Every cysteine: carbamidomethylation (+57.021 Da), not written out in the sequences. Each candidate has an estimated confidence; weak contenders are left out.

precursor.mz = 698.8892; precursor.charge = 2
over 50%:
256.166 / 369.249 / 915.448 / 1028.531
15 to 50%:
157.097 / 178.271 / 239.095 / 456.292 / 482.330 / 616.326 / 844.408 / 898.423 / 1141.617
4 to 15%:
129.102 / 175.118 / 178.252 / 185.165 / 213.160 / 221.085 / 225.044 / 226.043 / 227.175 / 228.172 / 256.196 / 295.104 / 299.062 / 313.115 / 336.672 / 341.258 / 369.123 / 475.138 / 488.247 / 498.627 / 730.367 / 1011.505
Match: [Carbamyl]-LVILANNCPALR
Confidence in the match: good
Formula: C60H105N19O17S
Calculated monoisotopic mass: 1395.7657 Da
Precursor mass error: -1.3 ppm
Explained intensity: 80%
Residues whose order the peaks leave open: P9-L11
Matched peaks: 129.102 a1, 157.097 b1, 175.118 y1, 185.165 int. VI-CO, 213.160 int. VI, 227.175 int. IL, 228.172 a2, 256.166 b2, 341.258 a3, 369.249 b3, 456.292 y4, 482.330 b4, 616.326 y5, 730.367 y6, 844.408 y7, 898.423 y8-NH3, 915.448 y8, 1011.505 y9-NH3, 1028.531 y9, 1141.617 y10

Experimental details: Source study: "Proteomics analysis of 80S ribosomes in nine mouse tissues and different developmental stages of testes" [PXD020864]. The sample analysed here came from Mus musculus. Peptides were produced with trypsin as the protease. Spectra were acquired by HCD fragmentation; the instrument was Orbitrap Fusion Lumos.